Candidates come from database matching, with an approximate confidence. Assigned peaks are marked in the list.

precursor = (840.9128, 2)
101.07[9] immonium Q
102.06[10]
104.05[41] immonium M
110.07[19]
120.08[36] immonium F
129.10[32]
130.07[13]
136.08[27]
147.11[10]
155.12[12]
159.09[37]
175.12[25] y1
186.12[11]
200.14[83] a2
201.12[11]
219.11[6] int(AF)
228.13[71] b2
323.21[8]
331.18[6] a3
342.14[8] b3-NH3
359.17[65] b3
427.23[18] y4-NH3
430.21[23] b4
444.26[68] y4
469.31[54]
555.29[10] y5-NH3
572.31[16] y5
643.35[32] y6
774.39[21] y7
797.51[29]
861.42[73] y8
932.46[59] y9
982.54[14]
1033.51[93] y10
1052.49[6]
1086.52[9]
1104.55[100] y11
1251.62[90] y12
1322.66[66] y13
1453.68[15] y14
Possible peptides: {"NLMAFATASMAQPATR": "99%"}
Modified residues: none
Monoisotopic mass: 1679.8123 Da
Precursor error: -0.8 ppm
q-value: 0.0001
Organism: Homo sapiens
Precursor neutral mass: 1679.811 Da

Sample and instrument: The sample derives from Homo sapiens. Peptides were generated by digestion with trypsin. The instrument used was Q Exactive. Fragment m/z values are singly charged equivalents where a charge could be assigned, and as recorded otherwise.